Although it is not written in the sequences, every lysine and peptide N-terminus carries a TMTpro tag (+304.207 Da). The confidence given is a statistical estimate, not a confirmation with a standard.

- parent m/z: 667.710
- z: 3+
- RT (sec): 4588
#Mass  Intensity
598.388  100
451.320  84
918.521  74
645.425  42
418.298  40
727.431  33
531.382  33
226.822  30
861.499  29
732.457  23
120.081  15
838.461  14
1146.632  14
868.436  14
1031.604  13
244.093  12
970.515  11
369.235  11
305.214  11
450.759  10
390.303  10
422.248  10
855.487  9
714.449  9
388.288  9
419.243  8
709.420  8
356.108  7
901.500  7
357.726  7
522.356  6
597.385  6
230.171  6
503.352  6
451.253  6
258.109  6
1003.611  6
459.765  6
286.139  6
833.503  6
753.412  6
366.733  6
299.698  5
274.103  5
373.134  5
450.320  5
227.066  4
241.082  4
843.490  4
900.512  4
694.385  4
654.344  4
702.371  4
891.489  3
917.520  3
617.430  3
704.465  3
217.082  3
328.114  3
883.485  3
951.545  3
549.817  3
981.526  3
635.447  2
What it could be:
* ILNSEGLDQEFK, probability 99%
Mods: only the fixed ones
Elemental formula: C77[13C]14H147N17[15N]4O28
Protein match: Putative inactivated Zn-dependent peptidase, PMBA ortholog (pmbA, Q6MPA0)
Residues whose order the peaks leave open: none
Assignments:
120.081  Imm-F
217.082  int. SE
244.093  int. DQ
258.109  int. QE
274.103  int. SEG
286.139  int. GLD
299.698  y2^2+
305.214  intact tag
373.134  int. DQE
390.303  a1
418.298  b1
419.243  y4-18^2+
451.320  y1
531.382  b2
598.388  y2
617.430  a3
645.425  b3
704.465  a4
709.420  y3-18
714.449  b4-18
727.431  y3
732.457  b4
833.503  a5
838.461  y4-17
843.490  b5-18
855.487  y4
861.499  b5
900.512  b6-18
901.500  b6-17
918.521  b6
970.515  y5
1003.611  a7
1031.604  b7
1146.632  b8

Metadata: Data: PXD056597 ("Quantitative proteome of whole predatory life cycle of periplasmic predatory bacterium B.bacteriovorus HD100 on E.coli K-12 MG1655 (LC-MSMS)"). This sample is of Bdellovibrio bacteriovorus HD100 origin. Sample conditions: strain: HD100 and K-12 MG1655; material: cell pellet; genotype: wild type; medium: Ca/HEPES buffer. Proteolysis was carried out with trypsin. MS/MS acquired on Orbitrap Fusion Lumos.